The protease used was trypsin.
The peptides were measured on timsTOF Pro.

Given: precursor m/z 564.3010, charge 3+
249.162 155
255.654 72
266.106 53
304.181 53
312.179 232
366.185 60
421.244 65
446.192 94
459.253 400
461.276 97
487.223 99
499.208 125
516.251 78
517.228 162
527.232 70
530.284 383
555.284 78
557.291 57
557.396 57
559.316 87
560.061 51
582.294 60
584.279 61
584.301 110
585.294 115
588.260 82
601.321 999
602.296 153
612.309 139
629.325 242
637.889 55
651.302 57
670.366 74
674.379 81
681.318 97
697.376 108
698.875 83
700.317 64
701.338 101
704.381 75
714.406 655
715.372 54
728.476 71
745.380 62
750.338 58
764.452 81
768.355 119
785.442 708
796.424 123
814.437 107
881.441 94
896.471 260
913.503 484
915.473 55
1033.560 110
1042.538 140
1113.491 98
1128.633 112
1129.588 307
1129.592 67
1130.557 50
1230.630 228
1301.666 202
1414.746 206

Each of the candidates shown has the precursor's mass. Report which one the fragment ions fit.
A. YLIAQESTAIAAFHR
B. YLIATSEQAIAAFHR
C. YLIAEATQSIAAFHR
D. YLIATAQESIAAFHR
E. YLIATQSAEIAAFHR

B, YLIATSEQAIAAFHR. b and y ions with a match: 10 for A, 13 for B, 9 for C, 10 for D and 10 for E.

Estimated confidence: confident
Peak identities:
312.18,y2
459.25,y3
530.28,y4
601.32,y5
714.41,y6
785.44,y7
913.50,y8
1042.54,y9
1129.59,y10
1230.63,y11
1301.67,y12
1414.75,y13
461.28,b4
584.30,y5-NH3
697.38,y6-NH3
896.47,y8-NH3
698.88,y13-H2O^2+
249.16,a2
446.19,int. TSEQ